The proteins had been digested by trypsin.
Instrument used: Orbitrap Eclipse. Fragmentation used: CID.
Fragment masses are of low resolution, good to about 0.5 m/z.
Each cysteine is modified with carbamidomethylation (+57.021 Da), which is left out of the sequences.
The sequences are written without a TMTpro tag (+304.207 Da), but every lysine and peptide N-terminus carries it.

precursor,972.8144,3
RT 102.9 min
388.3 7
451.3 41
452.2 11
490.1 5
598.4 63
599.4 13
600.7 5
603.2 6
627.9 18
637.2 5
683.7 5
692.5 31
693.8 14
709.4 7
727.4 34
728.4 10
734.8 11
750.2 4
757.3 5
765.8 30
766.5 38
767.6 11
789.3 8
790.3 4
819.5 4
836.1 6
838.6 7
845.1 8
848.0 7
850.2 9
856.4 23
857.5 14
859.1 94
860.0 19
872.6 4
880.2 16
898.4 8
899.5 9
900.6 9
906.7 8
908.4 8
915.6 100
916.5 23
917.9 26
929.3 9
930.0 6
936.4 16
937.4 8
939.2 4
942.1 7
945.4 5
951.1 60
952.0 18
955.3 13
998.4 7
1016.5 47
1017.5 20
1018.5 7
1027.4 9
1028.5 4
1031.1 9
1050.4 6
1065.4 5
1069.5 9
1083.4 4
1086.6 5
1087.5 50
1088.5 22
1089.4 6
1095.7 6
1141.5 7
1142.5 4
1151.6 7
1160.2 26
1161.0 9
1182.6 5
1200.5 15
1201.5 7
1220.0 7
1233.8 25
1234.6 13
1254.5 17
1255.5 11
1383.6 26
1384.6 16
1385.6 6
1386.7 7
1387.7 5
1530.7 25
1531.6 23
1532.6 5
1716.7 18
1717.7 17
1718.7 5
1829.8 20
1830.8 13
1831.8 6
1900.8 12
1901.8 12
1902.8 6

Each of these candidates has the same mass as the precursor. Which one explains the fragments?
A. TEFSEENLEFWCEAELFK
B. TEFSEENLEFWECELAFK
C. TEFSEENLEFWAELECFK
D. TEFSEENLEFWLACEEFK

D, which is TEFSEENLEFWLACEEFK. b and y ion matches: 15 for A, 15 for B, 15 for C and 21 for D.

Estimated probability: 99%
Annotated peaks: 451.3 [y1], 452.2 [y1 13C], 598.4 [y2], 599.4 [y2 13C], 600.7 [y7²⁺], 627.9 [b8²⁺], 692.5 [b9²⁺], 693.8 [y8²⁺], 709.4 [y3-H2O], 727.4 [y3], 728.4 [y3 13C], 765.8 [b10²⁺], 856.4 [y4], 857.5 [y4 13C], 859.1 [b11²⁺], 898.4 [b5], 915.6 [b12²⁺], 936.4 [y12-H2O²⁺], 942.1 [b13-H2O²⁺], 945.4 [y12²⁺], 951.1 [b13²⁺], 998.4 [y5-H2O], 1016.5 [y5], 1017.5 [y5 13C], 1027.4 [b6], 1028.5 [b6 13C], 1031.1 [b14²⁺], 1069.5 [y6-H2O], 1086.6 [b15-H2O²⁺], 1087.5 [y6], 1088.5 [y6 13C], 1095.7 [b15²⁺], 1141.5 [b7], 1142.5 [b7 13C], 1160.2 [b16²⁺], 1200.5 [y7], 1201.5 [y7 13C], 1233.8 [b17²⁺], 1254.5 [b8], 1255.5 [b8 13C], 1383.6 [b9], 1384.6 [b9 13C], 1386.7 [y8], 1387.7 [y8 13C], 1530.7 [b10], 1531.6 [b10 13C], 1716.7 [b11], 1717.7 [b11 13C], 1829.8 [b12], 1830.8 [b12 13C], 1900.8 [b13], 1901.8 [b13 13C]